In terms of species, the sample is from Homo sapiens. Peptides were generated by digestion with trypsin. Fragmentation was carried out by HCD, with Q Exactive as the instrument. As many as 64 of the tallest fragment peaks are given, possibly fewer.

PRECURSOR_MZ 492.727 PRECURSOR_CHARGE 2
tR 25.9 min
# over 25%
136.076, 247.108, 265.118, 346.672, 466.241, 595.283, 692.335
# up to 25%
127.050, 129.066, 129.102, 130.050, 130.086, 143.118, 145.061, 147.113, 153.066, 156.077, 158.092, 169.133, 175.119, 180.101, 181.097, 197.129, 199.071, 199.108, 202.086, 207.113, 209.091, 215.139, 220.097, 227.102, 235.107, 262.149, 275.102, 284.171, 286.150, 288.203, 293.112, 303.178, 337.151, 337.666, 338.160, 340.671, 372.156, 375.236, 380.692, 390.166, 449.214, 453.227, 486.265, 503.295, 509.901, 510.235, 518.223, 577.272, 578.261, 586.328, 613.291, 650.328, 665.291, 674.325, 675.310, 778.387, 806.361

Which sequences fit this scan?
EYPEYQR (secure)

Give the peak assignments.
imm Y (136.076), y1-NH3 (158.092), y1 (175.119), int(PE-CO) (199.108), int(PE-H2O) (209.091), int(PE) (227.102), a2 (265.118), b2-H2O (275.102), y2-NH3 (286.150), b2 (293.112), y2 (303.178), y5-H2O^2 (337.666), y5-NH3^2 (338.160), y5^2 (346.672), b3-H2O (372.156), b3 (390.166), y3-NH3 (449.214), y3 (466.241), int(PEYQ) (518.223), y4-H2O (577.272), y4-NH3 (578.261), y4 (595.283), y5-H2O (674.325), y5-NH3 (675.310), y5 (692.335)

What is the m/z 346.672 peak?
Assignment for m/z 346.672: y5^2, i.e. the last 5 residues (PEYQR), charge 2+.

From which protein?
Gamma-crystallin S (CRYGS, P22914), residues 66 to 72.

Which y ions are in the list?
y1, y2, y3, y4 and y5.